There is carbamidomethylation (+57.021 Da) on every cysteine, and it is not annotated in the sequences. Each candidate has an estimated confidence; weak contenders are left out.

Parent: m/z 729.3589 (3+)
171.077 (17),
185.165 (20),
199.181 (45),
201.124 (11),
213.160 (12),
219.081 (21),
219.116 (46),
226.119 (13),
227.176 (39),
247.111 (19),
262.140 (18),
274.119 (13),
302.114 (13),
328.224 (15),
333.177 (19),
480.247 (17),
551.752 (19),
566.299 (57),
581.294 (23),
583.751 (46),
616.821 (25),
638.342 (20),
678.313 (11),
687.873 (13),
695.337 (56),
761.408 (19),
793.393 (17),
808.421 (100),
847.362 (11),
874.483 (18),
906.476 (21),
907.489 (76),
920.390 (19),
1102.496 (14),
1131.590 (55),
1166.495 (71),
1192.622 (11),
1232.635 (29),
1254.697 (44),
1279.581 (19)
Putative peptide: M[Oxidation]VTFHTNFGDIVINTFADK
Confidence: almost certain, 99%
Chemical formula: C99H148N24O30S
Calculated mass: 2185.0514 Da
Precursor error: +1.6 ppm
Share of listed intensity explained: 52%
Cleavages seen: 10 of 18
Protein: Peptidyl-prolyl cis-trans isomerase (ppiB, A0A6L9JPU9)
Species: Photorhabdus laumondii
Measured neutral mass: 2185.055 Da
Order not fixed by the main ion series: M1-V2, T3-F8, G9-D10, D18-K19
Fragment matches: 185.165 -> IV-CO internal, 201.124 -> VT internal, 213.160 -> IV internal, 219.116 -> a2, 247.111 -> b2, 262.140 -> y2, 333.177 -> y3, 480.247 -> y4, 581.294 -> y5, 583.751 -> b10^2+, 678.313 -> y6-NH3, 695.337 -> y6, 808.421 -> y7, 907.489 -> y8, 1102.496 -> b10-CH4SO, 1166.495 -> b10, 1192.622 -> y11, 1279.581 -> b11

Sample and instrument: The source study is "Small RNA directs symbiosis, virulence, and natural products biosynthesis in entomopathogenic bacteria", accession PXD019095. The sample originates from Photorhabdus laumondii. Proteins were digested with trypsin. Instrument of acquisition: Q Exactive.